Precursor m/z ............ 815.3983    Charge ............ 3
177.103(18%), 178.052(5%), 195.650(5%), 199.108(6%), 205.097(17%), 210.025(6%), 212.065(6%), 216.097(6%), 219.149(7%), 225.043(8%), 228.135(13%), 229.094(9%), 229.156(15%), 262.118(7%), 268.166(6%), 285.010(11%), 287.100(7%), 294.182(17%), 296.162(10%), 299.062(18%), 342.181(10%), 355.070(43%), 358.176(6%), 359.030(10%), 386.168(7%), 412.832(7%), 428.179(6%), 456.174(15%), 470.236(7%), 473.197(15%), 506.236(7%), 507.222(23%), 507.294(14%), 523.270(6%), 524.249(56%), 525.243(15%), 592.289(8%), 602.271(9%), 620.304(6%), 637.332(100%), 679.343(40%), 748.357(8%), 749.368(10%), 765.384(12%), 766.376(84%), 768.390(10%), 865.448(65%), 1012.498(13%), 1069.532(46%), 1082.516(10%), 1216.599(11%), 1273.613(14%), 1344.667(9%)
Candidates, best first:
  (-17.03)-QAINNLQSTFAGFGFVSGDNVFK	99%
Mods: cyclisation to pyroglutamate on the N-terminus
Theoretical neutral mass: 2443.1808 Da
Protein's organism: Gibberella zeae
Residues the ladder does not order: Q1-I3, S8-F10, G14-F15, G18-D19, N20-V21, F22-K23
What each peak is: 637.332 b6; 766.376 y7; 865.448 y8; 524.249 b5; 1069.532 y10; 679.343 y6; 507.222 b5-NH3; 177.103 GF-CO internal; 294.182 y2; 205.097 GF internal; 1273.613 y12; 507.294 y4; 228.135 IN internal; 765.384 b7; 1216.599 y11; 342.181 INN internal; 296.162 b3; 1344.667 y13; 229.094 NN internal; 748.357 b7-NH3; 262.118 GFG internal; 506.236 b5-H2O; 470.236 NNLQ internal; 386.168 GDNV internal; 287.100 GDN internal; 620.304 b6-NH3; 268.166 a3; 216.097 QS internal

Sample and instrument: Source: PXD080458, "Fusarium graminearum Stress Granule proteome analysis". organism=Fusarium graminearum. Stress granule-enriched fraction separated by SDS-PAGE; bands excised and trypsin digested; EASY-nLC-1000 with PepMap C18, 90 min gradient; Q Exactive, positive mode, data-dependent top-10 HCD. Digestion of the proteins employed trypsin. Run on Q Exactive.